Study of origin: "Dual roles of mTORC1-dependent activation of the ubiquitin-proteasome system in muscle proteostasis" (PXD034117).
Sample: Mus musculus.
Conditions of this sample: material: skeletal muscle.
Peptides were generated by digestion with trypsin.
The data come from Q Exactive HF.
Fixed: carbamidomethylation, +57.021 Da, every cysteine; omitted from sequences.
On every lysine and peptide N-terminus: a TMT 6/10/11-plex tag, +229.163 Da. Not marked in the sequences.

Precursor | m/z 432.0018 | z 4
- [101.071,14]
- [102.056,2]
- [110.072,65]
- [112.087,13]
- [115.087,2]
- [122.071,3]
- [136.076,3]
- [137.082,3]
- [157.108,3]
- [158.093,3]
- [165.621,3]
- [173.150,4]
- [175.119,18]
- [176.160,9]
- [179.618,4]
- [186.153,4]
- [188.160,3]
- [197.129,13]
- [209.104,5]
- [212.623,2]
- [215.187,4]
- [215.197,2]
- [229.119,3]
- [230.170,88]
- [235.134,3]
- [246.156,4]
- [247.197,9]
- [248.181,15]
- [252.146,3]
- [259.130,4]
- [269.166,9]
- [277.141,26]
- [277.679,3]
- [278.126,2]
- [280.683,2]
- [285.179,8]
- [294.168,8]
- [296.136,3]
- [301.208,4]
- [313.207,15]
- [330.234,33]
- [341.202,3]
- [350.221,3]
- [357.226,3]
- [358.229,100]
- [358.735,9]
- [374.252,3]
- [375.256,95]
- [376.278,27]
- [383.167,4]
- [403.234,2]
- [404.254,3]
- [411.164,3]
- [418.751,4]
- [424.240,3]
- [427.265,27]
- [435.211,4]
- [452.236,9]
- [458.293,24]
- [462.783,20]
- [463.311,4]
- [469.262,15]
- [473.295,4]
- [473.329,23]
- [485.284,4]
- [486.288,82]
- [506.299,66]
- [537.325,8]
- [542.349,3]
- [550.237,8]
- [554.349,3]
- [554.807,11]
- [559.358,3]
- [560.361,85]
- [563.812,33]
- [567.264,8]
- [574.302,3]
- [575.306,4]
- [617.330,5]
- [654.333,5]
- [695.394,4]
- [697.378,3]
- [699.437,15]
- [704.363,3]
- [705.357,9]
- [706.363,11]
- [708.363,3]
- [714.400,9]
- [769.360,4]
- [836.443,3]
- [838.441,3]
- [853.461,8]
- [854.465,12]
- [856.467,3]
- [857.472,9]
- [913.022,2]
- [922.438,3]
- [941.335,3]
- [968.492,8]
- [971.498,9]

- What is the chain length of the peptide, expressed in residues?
  Number of residues: 11.

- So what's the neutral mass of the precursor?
  Neutral mass: 1723.978 Da; formula: (m/z − 1.00728) × 4.

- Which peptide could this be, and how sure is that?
  - QQLDSAHRPSK (prob. 0.99)

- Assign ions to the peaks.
  101.071: imm(Q)
110.072: imm(H)
112.087: imm(R-NH3)
209.104: int. AH
229.119: int. LD
230.170: tag ion
278.126: int. SAH-H2O
280.683: y3++
285.179: y5+++
294.168: int. HR
296.136: int. SAH
330.234: a1
350.221: y4-NH3++
358.229: b1
358.735: y4++
376.278: y1
411.164: int. DSAH
418.751: y5-NH3++
427.265: y5++
452.236: int. SAHR
458.293: a2
462.783: y6++
463.311: y2
469.262: b2-NH3
486.288: b2
506.299: y7++
542.349: y3-H2O
554.807: y8-H2O++
560.361: y3
563.812: y8++
697.378: b4-NH3
699.437: y4-NH3
714.400: b4
854.465: b6-H2O

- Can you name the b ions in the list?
  b1, b2 and b4.

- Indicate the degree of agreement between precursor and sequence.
  The error is +2.7 ppm relative to the theoretical m/z of 432.0007.